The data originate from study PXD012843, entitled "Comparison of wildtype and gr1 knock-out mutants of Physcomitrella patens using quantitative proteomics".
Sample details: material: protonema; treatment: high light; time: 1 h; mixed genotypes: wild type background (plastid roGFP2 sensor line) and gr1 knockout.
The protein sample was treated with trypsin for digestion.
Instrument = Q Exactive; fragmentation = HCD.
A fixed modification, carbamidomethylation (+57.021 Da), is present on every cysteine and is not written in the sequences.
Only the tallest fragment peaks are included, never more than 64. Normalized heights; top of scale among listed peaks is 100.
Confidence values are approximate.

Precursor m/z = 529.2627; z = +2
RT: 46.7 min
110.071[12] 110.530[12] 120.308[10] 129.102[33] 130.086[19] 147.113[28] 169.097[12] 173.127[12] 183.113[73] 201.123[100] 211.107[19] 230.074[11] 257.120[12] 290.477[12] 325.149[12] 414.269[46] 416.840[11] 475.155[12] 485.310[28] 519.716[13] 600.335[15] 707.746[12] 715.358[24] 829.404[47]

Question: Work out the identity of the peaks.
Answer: 147.113 y1+ +K, 414.269 y4+ +PAV, 485.310 y5+ +A, 600.335 y6+ +D, 715.358 y7+ +D, 829.404 y8+ +N, 129.102 y1-H2O+, 130.086 y1-NH3+, 211.107 b2-H2O+, 325.149 b3-H2O+, 201.123 a2+, 169.097 int AP

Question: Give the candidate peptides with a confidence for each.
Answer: EVNDDAPAVK
Confidence: 99%
Runners-up: n/a

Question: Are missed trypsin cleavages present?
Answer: Zero missed sites.

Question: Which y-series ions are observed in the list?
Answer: y1, y4, y5, y6, y7 and y8.

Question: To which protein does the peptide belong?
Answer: Selenoprotein H (LOC112283891, A0A2K1KHF0), residues 14 to 23.

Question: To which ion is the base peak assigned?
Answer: The peak at m/z 201.123 is the ion a2+, which here means the first 2 residues (EV), charge 1+, minus CO.